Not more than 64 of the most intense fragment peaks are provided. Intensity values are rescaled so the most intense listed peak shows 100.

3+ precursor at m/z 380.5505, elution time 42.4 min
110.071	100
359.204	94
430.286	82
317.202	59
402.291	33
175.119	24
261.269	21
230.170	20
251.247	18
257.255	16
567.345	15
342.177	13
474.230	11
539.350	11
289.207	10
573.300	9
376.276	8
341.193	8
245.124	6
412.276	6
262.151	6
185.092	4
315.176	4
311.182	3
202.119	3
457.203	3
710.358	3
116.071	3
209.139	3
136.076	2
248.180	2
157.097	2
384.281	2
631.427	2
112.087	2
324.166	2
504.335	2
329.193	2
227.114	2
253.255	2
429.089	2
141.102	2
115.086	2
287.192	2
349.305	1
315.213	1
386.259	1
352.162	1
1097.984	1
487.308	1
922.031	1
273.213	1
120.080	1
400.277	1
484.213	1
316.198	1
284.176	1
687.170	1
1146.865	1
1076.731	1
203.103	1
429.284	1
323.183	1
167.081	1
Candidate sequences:
1) (+229.16)-SLHVDPSR (0.99)
Modified residues: a TMT 6/10/11-plex tag on the N-terminus; Chemical formula: C46[13C]4H83N14[15N]O15; Calculated monoisotopic mass: 1138.6298 Da; Precursor mass error: -0.1 ppm; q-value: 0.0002; Organism: Mytilus galloprovincialis; Observed mass: 1138.630 Da; Order not fixed by the main ion series: none
Ions assigned: 110.071 = H immonium | 359.204 = y_3 | 430.286 = b_2 | 317.202 = b_1 | 402.291 = a_2 | 175.119 = y_1 | 230.170 = cleaved tag | 567.345 = b_3 | 342.177 = y_3-NH3 | 474.230 = y_4 | 539.350 = a_3 | 289.207 = a_1 | 573.300 = y_5 | 341.193 = y_3-H2O | 245.124 = y_2-NH3 | 412.276 = b_2-H2O | 262.151 = y_2 | 185.092 = PS internal | 457.203 = y_4-NH3 | 710.358 = y_6 | 157.097 = PS-CO internal | 112.087 = R-NH3 immonium | 352.162 = HVD internal | 284.176 = b_3 2+ | 167.081 = PS-H2O internal

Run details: The sample was obtained from Mytilus galloprovincialis. Sample details: run type: fraction series; material: gills; mixed conditions: control, solvent control (acetone) and TDCPP 10 µg/L at 7 and 28 days; extract: high pH reversed-phase peptide fraction; fraction: fraction 7. Digestion was done with trypsin. Run on LTQ Orbitrap Elite.